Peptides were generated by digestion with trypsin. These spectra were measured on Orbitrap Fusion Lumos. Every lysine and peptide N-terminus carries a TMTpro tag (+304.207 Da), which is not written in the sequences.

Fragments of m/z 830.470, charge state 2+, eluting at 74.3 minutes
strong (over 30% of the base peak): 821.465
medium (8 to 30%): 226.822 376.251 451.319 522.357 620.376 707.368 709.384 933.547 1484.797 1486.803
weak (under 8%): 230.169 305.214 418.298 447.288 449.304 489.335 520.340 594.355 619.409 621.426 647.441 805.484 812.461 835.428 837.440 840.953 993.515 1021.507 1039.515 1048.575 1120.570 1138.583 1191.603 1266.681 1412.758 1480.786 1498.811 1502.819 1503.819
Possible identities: {"AAFDQW(+15.99)VAK": "90%"}
Modified residues: oxidation on W6
Theoretical neutral mass: 1658.9277 Da
Explained intensity: 55%
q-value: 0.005
Identified fragments:
m/z 305.21: cleaved tag
m/z 376.25: b1
m/z 447.29: b2
m/z 451.32: y1
m/z 522.36: y2
m/z 594.36: b3
m/z 621.43: y3
m/z 709.38: b4
m/z 805.48: y4-H2O
m/z 821.47: p-H2O^2
m/z 837.44: b5
m/z 1021.51: b6-H2O
m/z 1039.52: b6
m/z 1048.58: y6-H2O
m/z 1120.57: b7-H2O
m/z 1138.58: b7
m/z 1191.60: b8-H2O
m/z 1266.68: y8-H2O